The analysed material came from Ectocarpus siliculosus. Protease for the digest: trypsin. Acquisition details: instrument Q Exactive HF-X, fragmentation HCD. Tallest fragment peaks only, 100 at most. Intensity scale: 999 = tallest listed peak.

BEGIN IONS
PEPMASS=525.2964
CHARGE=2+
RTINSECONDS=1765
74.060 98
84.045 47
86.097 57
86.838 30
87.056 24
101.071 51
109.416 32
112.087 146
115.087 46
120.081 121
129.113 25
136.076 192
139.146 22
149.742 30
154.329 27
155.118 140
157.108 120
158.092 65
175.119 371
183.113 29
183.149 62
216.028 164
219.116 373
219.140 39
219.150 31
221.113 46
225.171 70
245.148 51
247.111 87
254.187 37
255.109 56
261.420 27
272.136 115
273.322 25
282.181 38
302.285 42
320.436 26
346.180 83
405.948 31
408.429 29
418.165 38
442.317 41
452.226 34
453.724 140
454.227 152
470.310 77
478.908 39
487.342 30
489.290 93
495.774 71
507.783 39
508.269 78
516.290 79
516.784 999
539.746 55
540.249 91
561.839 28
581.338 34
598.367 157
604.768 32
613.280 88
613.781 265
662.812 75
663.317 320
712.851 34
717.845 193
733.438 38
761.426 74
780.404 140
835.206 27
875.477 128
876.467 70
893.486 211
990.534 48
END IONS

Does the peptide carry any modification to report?
Negative.

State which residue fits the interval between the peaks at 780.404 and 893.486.
The gap comes to 113.082. The residue that fits is leucine or isoleucine (L/I), residue mass 113.084.

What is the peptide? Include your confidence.
RLSLQYNR
ID confidence: almost certain, 99%

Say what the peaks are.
{"516.78": "parent-NH3++", "175.12": "y1", "893.49": "y7", "136.08": "Y immonium", "598.37": "b5", "112.09": "R-NH3 immonium", "780.40": "y6", "875.48": "b7", "157.11": "y1-H2O", "272.14": "y2-NH3", "516.29": "parent-H2O++", "470.31": "b4", "761.43": "b6", "876.47": "y7-NH3", "158.09": "y1-NH3", "86.10": "L/I immonium", "101.07": "Q immonium", "84.05": "Q-NH3 immonium", "442.32": "a4", "733.44": "a6", "452.23": "y3", "581.34": "b5-NH3", "129.11": "a1", "87.06": "N immonium"}

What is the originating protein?
ATP synthase gamma chain, chloroplastic (ATP, D8LBF0), residues 344 to 351.

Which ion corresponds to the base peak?
m/z 516.784: parent-NH3++, the whole peptide after loss of ammonia.

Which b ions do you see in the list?
b4, b5, b6 and b7.

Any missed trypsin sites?
No cut occurred after R1, so the count is 1.